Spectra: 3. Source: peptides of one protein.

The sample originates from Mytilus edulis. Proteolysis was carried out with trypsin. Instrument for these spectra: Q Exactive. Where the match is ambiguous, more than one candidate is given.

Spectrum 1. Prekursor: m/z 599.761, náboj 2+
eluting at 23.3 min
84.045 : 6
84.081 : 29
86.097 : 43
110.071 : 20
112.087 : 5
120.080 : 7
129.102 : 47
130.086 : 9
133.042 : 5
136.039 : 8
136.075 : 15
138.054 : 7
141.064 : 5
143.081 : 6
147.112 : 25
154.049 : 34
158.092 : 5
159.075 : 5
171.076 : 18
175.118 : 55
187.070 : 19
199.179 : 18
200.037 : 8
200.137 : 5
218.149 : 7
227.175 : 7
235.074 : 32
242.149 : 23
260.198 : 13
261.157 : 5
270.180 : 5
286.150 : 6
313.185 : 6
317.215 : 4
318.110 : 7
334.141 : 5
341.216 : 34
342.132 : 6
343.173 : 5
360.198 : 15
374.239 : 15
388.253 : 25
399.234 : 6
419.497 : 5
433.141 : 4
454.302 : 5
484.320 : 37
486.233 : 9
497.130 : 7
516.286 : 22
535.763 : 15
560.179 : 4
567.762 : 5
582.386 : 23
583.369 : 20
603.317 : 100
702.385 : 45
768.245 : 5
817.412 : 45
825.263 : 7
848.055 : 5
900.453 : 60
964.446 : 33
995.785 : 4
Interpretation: SM(ox)M(ox)DVSGVNAR 99%
Peak assignments:
- imm R-NH3, 112.087
- y1-NH3, 158.092
- b2-CH4SO, 171.076
- y1, 175.118
- b2, 235.074
- b3-CH4SO, 318.110
- y3-NH3, 343.173
- y3, 360.198
- b4, 497.130
- y5, 516.286
- precursor-CH4SO^2+, 567.762
- y6, 603.317
- y7, 702.385
- y8, 817.412
- y9-CH4SO, 900.453
- y9, 964.446

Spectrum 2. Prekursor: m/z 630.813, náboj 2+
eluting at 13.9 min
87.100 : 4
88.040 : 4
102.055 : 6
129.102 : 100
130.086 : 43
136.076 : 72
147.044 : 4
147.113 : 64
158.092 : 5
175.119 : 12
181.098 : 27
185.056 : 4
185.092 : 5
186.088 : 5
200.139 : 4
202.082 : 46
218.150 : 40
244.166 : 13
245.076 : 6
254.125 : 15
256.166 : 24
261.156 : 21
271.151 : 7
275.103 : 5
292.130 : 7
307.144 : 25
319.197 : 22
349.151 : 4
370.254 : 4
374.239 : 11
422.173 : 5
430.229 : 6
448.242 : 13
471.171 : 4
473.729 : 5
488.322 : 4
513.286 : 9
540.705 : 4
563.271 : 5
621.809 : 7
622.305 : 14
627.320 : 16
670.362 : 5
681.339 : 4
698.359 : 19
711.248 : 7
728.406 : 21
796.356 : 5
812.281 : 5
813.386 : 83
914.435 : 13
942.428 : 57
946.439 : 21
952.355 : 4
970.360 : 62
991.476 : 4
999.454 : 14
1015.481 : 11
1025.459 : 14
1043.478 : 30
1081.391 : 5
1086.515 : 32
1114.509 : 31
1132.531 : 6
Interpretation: NRLENADETAK 99%
Peak assignments:
- imm D, 88.040
- imm E, 102.055
- y1-H2O, 129.102
- y1-NH3, 130.086
- y1, 147.113
- internal-NA-CO, 158.092
- internal-NA, 186.088
- y2-H2O, 200.139
- y2, 218.150
- internal-DE, 245.076
- b2-NH3, 254.125
- b2, 271.151
- y3, 319.197
- y4-H2O, 430.229
- y4, 448.242
- y5, 563.271
- precursor-H2O^2+, 621.809
- precursor-NH3^2+, 622.305
- b5, 627.320
- a6, 670.362
- b6-NH3, 681.339
- b6, 698.359
- b7-NH3, 796.356
- b7, 813.386
- a8, 914.435
- b8, 942.428
- a9, 1015.481
- b9-H2O, 1025.459
- b9, 1043.478
- a10, 1086.515
- b10, 1114.509

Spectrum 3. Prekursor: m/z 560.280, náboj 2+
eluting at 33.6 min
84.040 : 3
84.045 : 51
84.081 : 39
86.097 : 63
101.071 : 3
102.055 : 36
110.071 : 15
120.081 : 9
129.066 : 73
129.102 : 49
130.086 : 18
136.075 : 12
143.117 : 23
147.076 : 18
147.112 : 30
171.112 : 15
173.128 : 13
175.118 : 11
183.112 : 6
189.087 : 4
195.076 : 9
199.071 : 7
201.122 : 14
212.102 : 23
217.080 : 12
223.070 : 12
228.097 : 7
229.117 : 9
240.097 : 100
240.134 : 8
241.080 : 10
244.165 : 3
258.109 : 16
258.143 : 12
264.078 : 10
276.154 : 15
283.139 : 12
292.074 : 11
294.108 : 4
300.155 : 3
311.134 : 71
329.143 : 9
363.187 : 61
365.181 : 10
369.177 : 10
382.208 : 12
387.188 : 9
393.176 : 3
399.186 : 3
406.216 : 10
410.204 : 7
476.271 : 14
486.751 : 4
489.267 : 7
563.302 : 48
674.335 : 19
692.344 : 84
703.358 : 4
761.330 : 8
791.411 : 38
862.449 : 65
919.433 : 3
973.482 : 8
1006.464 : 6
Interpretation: EQAVESISEK 99%
Peak assignments:
- imm E-H2O, 84.045
- imm K-NH3, 84.081
- imm L/I, 86.097
- imm Q, 101.071
- a1, 102.055
- y1-H2O, 129.102
- y1-NH3, 130.086
- internal-AV-CO, 143.117
- y1, 147.112
- internal-AV, 171.112
- internal-SI-CO, 173.128
- internal-SI-H2O, 183.112
- internal-ES-CO, 189.087
- internal-ES-H2O, 199.071
- internal-SI, 201.122
- internal-ES, 217.080
- internal-VE, 229.117
- b2-H2O, 240.097
- b2-NH3, 241.080
- b2, 258.109
- y2-H2O, 258.143
- y2, 276.154
- internal-AVE, 300.155
- b3-H2O, 311.134
- b3, 329.143
- y3, 363.187
- internal-AVES, 387.188
- b4-H2O, 410.204
- y4, 476.271
- y9-H2O^2+, 486.751
- y5, 563.302
- y6-H2O, 674.335
- y6, 692.344
- y7, 791.411
- y8, 862.449
- y9-NH3, 973.482

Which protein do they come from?
Uncharacterized protein (MEDL_9578, A0A8S3QH57).

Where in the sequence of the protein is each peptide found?
EQAVESISEK (25-34), SMMDVSGVNAR (147-157), NRLENADETAK (244-254).

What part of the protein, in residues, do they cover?
Residues covered: 32; residues in the protein: 501; coverage: 6%.